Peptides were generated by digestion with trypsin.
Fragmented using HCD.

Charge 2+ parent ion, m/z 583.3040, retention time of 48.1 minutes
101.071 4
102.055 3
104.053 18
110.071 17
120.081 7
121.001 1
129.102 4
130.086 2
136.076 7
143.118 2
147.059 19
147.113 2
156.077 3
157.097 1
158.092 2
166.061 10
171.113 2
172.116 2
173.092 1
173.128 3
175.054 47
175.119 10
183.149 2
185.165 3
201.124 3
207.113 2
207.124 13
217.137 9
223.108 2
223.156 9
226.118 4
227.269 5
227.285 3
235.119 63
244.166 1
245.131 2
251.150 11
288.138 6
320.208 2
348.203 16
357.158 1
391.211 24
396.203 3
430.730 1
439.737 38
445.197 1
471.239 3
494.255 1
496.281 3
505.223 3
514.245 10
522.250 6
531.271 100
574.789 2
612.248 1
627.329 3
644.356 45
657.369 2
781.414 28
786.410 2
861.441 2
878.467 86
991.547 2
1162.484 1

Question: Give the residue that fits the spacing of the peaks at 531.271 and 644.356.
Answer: For a gap of 113.085, the match is leucine or isoleucine (L/I), with residue mass 113.084.

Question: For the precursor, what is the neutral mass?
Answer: 1164.593 Da [(m/z − 1.00728) × 2].

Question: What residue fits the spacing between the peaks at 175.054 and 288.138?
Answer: A gap of 113.084 fits leucine or isoleucine (L/I), residue mass 113.084.

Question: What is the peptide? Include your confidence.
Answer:
- (+43.01)-MLPHIPQMR: 0.85

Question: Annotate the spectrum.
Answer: 531.271 is y4 | 878.467 is y7 | 235.119 is int. PH | 175.054 is b1 | 644.356 is y5 | 439.737 is y7 2+ | 781.414 is y6 | 391.211 is y6 2+ | 147.059 is a1 | 104.053 is M immonium | 110.071 is H immonium | 348.203 is int. LPH | 207.124 is int. PH-CO | 251.150 is int. HI | 175.119 is y1 | 514.245 is y4-NH3 | 223.156 is int. HI-CO | 288.138 is b2 | 522.250 is b4 | 226.118 is int. PQ | 101.071 is Q immonium | 496.281 is y8 2+ | 627.329 is y5-NH3 | 861.441 is y7-NH3 | 991.547 is y8 | 158.092 is y1-NH3 | 574.789 is precursor-NH3 2+ | 430.730 is b7 2+ | 494.255 is a4 | 357.158 is int. PQM

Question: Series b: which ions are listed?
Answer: b1, b2, b4 and b7.